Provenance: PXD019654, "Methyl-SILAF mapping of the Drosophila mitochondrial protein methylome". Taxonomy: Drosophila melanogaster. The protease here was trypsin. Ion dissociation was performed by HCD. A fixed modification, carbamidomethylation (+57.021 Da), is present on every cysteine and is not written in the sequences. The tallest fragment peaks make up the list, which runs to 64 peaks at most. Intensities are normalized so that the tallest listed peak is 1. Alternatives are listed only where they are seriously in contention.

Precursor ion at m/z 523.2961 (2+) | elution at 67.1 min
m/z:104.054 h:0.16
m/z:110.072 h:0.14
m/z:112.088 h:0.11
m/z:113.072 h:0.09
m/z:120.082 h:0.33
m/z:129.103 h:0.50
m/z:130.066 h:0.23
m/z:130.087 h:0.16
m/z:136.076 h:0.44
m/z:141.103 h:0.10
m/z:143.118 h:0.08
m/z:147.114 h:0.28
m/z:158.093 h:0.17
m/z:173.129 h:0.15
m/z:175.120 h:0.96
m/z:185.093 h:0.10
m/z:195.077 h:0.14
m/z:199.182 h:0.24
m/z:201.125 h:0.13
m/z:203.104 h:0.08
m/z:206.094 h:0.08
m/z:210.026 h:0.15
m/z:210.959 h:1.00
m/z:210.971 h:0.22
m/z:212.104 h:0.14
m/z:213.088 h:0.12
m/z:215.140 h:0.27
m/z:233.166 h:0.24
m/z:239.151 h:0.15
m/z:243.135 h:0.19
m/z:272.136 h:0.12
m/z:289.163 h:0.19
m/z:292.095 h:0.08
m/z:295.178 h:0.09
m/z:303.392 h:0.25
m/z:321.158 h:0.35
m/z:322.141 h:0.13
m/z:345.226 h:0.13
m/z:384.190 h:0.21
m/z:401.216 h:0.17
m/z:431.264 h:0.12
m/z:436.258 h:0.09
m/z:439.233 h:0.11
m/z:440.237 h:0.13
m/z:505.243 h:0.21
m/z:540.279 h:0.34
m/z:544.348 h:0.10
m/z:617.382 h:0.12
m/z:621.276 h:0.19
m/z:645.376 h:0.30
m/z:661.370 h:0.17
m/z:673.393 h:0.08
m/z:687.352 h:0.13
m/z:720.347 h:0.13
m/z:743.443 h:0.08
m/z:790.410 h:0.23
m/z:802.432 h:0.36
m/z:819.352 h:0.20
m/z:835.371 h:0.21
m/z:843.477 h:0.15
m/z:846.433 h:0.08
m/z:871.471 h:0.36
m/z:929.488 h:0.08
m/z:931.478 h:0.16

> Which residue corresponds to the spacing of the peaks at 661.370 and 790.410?
Subtraction gives 129.040, which matches the residue mass of glutamate (E) (129.043).

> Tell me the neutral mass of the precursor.
Result 1044.578 Da; calc: (m/z − 1.00728) × 2.

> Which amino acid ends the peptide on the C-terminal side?
R = arginine.

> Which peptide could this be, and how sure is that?
  VREFIPER (high)

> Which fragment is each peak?
175.120 = y1; 871.471 = b7; 120.082 = F immonium; 645.376 = b5; 790.410 = y6; 384.190 = y3-NH3; 158.093 = y1-NH3; 661.370 = y5; 401.216 = y3; 239.151 = b2-NH3; 843.477 = a7; 617.382 = a5; 112.088 = R-NH3 immonium; 929.488 = y7-NH3